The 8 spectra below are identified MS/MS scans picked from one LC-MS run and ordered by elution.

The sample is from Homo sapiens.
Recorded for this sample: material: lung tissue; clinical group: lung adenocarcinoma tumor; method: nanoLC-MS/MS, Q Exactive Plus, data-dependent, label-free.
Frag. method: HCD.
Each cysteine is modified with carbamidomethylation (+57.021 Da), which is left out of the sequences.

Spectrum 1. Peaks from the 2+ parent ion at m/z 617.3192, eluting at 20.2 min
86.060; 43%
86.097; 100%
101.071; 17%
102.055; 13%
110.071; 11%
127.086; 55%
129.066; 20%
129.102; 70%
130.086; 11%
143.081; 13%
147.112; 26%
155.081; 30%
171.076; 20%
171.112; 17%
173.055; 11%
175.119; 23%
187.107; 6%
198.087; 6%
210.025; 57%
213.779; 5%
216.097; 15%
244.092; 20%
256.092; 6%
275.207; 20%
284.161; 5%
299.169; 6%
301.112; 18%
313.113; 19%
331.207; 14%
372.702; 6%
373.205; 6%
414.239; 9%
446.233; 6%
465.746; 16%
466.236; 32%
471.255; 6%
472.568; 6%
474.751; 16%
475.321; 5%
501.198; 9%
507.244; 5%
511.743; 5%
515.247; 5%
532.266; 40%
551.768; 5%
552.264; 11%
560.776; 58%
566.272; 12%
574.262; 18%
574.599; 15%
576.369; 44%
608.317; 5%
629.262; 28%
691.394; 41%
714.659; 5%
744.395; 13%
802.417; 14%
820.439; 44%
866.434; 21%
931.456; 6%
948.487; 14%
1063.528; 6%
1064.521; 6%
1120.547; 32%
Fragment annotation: imm. L/I (86.097); imm. Q (101.071); imm. E (102.055); y1-H2O (129.102); y1-NH3 (130.086); y1 (147.112); b2 (171.112); int(GD) (173.055); int(DQ-CO) (216.097); int(DQ) (244.092); y2 (275.207); int(GDQ) (301.112); y8-H2O(2+) (465.746); y8-NH3(2+) (466.236); y8(2+) (474.751); y4 (475.321); y9(2+) (532.266); y10-H2O(2+) (551.768); y10-NH3(2+) (552.264); y10(2+) (560.776); y5 (576.369); precursor-H2O(2+) (608.317); y6 (691.394); y7 (820.439); y8 (948.487); y9 (1063.528); y10 (1120.547)
Possible peptides:
#1 IGDQEDTTVKK - 99%
Molecular formula: C51H88N14O21; Order not fixed by the main ion series: T8-V9

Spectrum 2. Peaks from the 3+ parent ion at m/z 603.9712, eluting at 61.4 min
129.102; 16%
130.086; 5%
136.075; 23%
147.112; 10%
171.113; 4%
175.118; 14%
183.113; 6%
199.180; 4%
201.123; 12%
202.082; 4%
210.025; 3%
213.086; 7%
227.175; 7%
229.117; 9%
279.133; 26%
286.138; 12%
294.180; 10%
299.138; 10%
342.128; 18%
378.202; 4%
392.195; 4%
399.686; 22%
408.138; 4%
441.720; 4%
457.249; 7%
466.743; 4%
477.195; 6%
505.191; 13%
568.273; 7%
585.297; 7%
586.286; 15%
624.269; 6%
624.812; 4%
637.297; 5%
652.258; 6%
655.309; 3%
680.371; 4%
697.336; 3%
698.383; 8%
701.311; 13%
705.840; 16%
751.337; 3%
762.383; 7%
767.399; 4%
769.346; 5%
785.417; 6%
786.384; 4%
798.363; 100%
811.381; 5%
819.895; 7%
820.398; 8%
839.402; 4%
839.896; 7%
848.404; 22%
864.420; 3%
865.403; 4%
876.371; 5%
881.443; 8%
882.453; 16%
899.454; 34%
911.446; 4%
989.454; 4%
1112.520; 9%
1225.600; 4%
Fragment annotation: y1-H2O (129.102); y1-NH3 (130.086); imm. Y (136.075); y1 (147.112); a2 (201.123); int(SN) (202.082); int(PD) (213.086); b2 (229.117); y2 (294.180); int(PDE) (342.128); y6(2+) (399.686); int(DEY) (408.138); b8-NH3(2+) (441.720); int(PDEY) (505.191); b5-NH3 (568.273); b5 (585.297); y4 (586.286); int(PDEYF) (652.258); b6-H2O (680.371); b6 (698.383); y5 (701.311); b7-H2O (767.399); b7 (785.417); y6 (798.363); y14-H2O(2+) (839.896); b8-H2O (881.443); b8 (899.454); y7 (911.446); y9 (1112.520); y10 (1225.600)
Possible peptides:
#1 LDNNKISNIPDEYFK - 99%
Molecular formula: C81H124N20O27; Order not fixed by the main ion series: L1-D2, N3-K5, E12-Y13

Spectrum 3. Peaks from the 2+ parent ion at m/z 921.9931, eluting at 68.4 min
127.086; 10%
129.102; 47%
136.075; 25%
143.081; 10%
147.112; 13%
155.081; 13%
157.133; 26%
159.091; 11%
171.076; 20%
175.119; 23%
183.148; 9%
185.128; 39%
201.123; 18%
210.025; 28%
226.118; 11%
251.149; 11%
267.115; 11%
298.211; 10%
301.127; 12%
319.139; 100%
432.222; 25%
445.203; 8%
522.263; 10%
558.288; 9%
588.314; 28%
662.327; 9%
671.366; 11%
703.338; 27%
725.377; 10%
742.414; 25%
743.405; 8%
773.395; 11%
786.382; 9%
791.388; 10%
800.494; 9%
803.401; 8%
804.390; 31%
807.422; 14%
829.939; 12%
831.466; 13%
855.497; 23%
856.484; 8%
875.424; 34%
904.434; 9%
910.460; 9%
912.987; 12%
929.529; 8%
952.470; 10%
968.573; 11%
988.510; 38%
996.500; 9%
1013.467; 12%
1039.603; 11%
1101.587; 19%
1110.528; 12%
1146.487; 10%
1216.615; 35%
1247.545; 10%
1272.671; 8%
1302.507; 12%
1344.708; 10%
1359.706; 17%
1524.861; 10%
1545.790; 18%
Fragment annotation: imm. Y (136.075); a2 (157.133); b2 (185.128); int(IS) (201.123); int(IH) (251.149); b3 (298.211); y2-H2O (301.127); y2 (319.139); y3 (432.222); int(SNKD) (445.203); y5 (588.314); y6 (703.338); b7-NH3 (725.377); b7 (742.414); y14(2+) (773.395); y7-H2O (786.382); y7 (804.390); y15(2+) (829.939); b16(2+) (831.466); b8 (855.497); y8 (875.424); precursor-H2O(2+) (912.987); b9 (968.573); y9 (988.510); b10 (1039.603); y10 (1101.587); y11 (1216.615); y12 (1344.708); b15 (1524.861); y14 (1545.790)
Possible peptides:
#1 AIISNKDILATN(deam)GVIHY - 90%
Molecular formula: C83H135N21O26; Order not fixed by the main ion series: A1-I2, S4-N5, G13-V14

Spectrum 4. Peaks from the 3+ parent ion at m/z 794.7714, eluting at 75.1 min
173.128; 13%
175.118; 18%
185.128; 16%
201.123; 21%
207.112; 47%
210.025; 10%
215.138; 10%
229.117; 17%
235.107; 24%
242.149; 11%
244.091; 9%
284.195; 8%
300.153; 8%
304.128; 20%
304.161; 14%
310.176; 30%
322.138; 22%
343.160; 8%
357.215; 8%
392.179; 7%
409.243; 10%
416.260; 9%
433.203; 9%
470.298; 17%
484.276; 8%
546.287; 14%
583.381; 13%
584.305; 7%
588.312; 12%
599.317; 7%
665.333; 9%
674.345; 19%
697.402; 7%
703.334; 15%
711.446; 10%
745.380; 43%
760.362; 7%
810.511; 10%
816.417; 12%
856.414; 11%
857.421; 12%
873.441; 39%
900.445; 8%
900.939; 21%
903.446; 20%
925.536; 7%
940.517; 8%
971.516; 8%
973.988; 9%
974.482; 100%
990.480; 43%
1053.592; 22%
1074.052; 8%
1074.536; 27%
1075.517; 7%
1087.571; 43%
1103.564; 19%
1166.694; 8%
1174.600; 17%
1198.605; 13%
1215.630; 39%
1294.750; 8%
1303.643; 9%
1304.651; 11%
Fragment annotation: y1 (175.118); a2 (201.123); int(LT) (215.138); b2 (229.117); int(QI) (242.149); int(DQ) (244.091); int(IIG) (284.195); y2 (304.161); int(VDQ) (343.160); b3 (357.215); y3 (433.203); b4 (470.298); y4 (546.287); b5 (583.381); y10-H2O(2+) (599.317); y5 (674.345); b7 (711.446); y6 (745.380); b8 (810.511); y7-NH3 (856.414); y7-NH3 13C (857.421); y7 (873.441); b9 (925.536); y8 (974.482); b10 (1053.592); y9 (1087.571); y10-NH3 (1198.605); y10 (1215.630); b12 (1294.750)
Possible peptides:
#1 LDKIIGAVDQIQLTQAQLEER selected as M+1 - 90%
Molecular formula: C103H177N29O35; Order not fixed by the main ion series: L1-D2, G6-A7

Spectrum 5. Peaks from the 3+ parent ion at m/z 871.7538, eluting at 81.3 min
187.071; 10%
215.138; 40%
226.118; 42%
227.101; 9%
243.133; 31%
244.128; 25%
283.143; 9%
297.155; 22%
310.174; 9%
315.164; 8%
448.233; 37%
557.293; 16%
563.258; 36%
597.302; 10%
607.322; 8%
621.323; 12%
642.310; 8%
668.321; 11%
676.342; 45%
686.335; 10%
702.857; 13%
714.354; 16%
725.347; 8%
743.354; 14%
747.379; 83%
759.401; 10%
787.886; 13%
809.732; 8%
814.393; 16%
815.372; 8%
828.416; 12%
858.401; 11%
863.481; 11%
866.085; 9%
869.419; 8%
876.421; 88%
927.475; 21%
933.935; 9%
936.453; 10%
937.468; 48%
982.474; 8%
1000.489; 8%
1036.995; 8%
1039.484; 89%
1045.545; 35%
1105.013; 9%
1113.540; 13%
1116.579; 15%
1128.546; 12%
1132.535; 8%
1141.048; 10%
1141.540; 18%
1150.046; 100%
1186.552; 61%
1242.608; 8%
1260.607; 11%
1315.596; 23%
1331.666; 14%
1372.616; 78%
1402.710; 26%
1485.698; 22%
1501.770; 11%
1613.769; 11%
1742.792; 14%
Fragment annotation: b2 (187.071); int(PE) (227.101); int(DK) (244.128); b3-H2O (297.155); b3 (315.164); y3 (448.233); int(PETTK) (557.293); y4 (563.258); b11(2+) (621.323); b6 (642.310); y5 (676.342); int(PETTKE) (686.335); b13(2+) (714.354); b7-H2O (725.347); b7 (743.354); y6 (747.379); b14(2+) (787.886); y20(3+) (809.732); b15(2+) (869.419); y7 (876.421); b16(2+) (933.935); b9-H2O (982.474); b9 (1000.489); y17(2+) (1036.995); y8 (1039.484); b10 (1128.546); y19-H2O(2+) (1141.048); y19-NH3(2+) (1141.540); y19(2+) (1150.046); y9 (1186.552); y10 (1315.596); y11 (1372.616); y12 (1485.698); y13 (1613.769); y14 (1742.792)
Possible peptides:
#1 ADKPETTKEQLGEFYEALDCLR - 99%
Molecular formula: C113H177N29O40S; Order not fixed by the main ion series: A1-D2, P4-E5, C20-R22

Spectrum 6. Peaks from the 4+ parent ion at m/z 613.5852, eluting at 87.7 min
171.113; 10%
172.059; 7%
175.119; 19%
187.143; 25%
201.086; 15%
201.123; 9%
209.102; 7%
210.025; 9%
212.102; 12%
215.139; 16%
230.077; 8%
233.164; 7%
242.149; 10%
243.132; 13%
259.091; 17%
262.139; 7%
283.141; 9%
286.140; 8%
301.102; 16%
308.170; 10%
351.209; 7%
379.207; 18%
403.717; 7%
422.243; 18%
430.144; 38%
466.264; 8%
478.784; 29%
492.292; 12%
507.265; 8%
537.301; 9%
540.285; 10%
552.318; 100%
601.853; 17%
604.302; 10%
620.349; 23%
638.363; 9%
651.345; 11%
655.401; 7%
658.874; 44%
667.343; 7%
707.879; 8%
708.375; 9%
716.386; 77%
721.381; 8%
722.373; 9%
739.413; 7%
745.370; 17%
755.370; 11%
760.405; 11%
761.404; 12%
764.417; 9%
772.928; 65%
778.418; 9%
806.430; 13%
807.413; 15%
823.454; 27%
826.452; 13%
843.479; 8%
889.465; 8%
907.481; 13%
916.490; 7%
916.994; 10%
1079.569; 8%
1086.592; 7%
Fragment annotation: b2 (171.113); y1 (175.119); int(TL-CO) (187.143); int(LS) (201.123); int(HA) (209.102); int(PN) (212.102); int(TL) (215.139); int(DN) (230.077); int(LQ) (242.149); int(STP) (286.140); b3 (308.170); b4 (379.207); b7(2+) (403.717); y7(2+) (422.243); y8(2+) (478.784); b5 (492.292); y9(2+) (552.318); y10(2+) (601.853); b6 (620.349); y5 (655.401); y11(2+) (658.874); y12-NH3(2+) (707.879); y12-NH3(2+) 13C (708.375); y12(2+) (716.386); y6-NH3 (739.413); y13-NH3(2+) (764.417); y13(2+) (772.928); b7 (806.430); y14(2+) (823.454); y7-NH3 (826.452); y7 (843.479); b8-H2O (889.465); b8 (907.481); y15(2+) (916.490); y15(2+) 13C (916.994)
Possible peptides:
#1 IGHALQWTLDNVFLSTPNLRR - 99%
Molecular formula: C111H175N33O30; Order not fixed by the main ion series: I1-G2, S15-T16, P17-R20

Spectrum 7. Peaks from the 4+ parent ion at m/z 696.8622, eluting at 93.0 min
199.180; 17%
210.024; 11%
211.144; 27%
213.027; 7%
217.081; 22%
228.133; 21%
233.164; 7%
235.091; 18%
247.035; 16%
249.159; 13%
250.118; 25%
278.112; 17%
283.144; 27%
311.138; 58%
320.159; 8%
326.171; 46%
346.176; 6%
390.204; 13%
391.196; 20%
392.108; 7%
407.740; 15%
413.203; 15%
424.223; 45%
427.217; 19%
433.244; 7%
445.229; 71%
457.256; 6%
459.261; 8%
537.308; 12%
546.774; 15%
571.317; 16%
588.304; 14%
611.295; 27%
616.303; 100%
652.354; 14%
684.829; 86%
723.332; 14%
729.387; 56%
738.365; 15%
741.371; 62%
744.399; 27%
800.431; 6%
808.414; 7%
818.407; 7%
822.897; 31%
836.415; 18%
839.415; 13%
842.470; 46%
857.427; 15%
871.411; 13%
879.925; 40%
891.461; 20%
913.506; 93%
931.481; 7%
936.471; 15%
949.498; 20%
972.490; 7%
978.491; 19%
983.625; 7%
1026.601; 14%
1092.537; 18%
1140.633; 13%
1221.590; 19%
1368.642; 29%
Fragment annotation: int(LN) (228.133); int(NY-CO) (250.118); int(NY) (278.112); y4 (390.204); int(LNY) (391.196); int(YIF) (424.223); b10(2+) (457.256); y10(2+) (546.774); b6 (571.317); y11(2+) (611.295); y6 (616.303); b13(2+) (652.354); y12(2+) (684.829); b8 (729.387); y13(2+) (741.371); y7 (744.399); y14(2+) (822.897); b9 (842.470); y15-NH3(2+) (871.411); y15(2+) (879.925); y8 (891.461); b10 (913.506); y16(2+) (936.471); y9 (978.491); b11 (1026.601); y10 (1092.537); b12 (1140.633); y11 (1221.590); y12 (1368.642)
Possible peptides:
#1 KGGNTLTGLALNYIFENSFKPEAGSR - 99%
Molecular formula: C124H194N34O39; Order not fixed by the main ion series: K1-L6, T7-G8, P21-E22, A23-R26

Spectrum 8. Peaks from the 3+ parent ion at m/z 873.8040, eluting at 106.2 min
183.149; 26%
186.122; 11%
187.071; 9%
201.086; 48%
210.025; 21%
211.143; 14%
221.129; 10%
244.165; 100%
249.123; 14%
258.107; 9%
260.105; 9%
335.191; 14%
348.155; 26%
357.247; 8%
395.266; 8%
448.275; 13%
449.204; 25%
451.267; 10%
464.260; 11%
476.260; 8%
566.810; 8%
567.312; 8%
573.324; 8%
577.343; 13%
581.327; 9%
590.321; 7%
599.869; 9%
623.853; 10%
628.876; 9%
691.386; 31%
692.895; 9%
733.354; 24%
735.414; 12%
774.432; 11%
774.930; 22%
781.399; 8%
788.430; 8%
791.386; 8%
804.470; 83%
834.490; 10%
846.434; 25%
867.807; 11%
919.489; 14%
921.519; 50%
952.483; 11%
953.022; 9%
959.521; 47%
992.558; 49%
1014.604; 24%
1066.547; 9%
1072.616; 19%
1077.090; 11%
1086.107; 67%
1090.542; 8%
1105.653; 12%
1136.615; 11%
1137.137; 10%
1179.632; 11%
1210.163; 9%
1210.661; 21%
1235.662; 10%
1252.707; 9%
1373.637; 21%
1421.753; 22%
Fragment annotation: b2 (201.086); y3 (335.191); b3 (348.155); y4 (448.275); b4 (449.204); int(PAVHA) (476.260); y7 (735.414); y8 (834.490); precursor-H2O(3+) (867.807); y9 (921.519); y10 (992.558); y21-H2O(2+) (1077.090); y21(2+) (1086.107); y11 (1105.653); y22(2+) (1136.615); y23(2+) (1210.163); y23(2+) 13C (1210.661); y12 (1252.707)
Possible peptides:
#1 AEFTPAVHASLDKFLASVSTVLTSK - 90%
Molecular formula: C119H191N29O37; Order not fixed by the main ion series: A1-E2, P5-K13, S19-V21, T23-K25